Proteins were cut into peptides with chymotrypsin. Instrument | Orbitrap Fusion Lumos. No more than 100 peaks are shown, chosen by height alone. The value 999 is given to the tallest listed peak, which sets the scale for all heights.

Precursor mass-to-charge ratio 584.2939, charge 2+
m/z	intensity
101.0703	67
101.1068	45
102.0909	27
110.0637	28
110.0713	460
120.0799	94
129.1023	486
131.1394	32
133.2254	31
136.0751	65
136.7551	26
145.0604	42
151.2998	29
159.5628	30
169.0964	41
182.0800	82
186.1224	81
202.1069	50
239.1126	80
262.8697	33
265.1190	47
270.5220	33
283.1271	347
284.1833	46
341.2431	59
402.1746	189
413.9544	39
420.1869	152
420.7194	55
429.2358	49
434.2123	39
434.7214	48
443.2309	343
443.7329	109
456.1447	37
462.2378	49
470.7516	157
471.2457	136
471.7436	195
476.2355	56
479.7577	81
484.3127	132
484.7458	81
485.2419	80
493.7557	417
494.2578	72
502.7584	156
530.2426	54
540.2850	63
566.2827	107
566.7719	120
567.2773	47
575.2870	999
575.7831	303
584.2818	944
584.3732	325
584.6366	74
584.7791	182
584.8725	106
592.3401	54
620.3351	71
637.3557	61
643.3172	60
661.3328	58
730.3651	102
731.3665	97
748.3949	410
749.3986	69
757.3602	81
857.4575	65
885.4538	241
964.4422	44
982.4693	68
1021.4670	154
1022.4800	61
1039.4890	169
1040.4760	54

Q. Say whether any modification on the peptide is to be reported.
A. No modifications to list.

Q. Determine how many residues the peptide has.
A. The peptide is 10 residues long.

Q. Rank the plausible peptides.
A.
* KGSFSIQHTY	99%

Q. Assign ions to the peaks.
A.
182.0800 y_1
283.1271 y_2
420.1869 y_3
661.3328 y_5
982.4693 y_8
1039.4890 y_9
186.1224 b_2
620.3351 b_6
748.3949 b_7
885.4538 b_8
443.2309 b_8++
493.7557 b_9++
265.1190 y_2-H2O
402.1746 y_3-H2O
530.2426 y_4-H2O
643.3172 y_5-H2O
964.4422 y_8-H2O
1021.4670 y_9-H2O
169.0964 b_2-NH3
434.7214 b_8-NH3++
484.7458 b_9-H2O++
101.1068 a_1
592.3401 a_6
857.4575 a_8
575.2870 precursor-H2O++
145.0604 int(GS)
239.1126 int(HT)
101.0703 Imm-Q
110.0713 Imm-H
120.0799 Imm-F
136.0751 Imm-Y
443.7329 b_8++ 13C
494.2578 b_9++ 13C
575.7831 precursor-H2O++ 13C
749.3986 b_7 13C

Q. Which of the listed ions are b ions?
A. b2, b6, b7, b8 and b9.

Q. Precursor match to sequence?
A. The theoretical value, m/z 584.2933, yields a relative error of +1.0 ppm.

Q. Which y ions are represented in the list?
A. y1, y2, y3, y5, y8 and y9.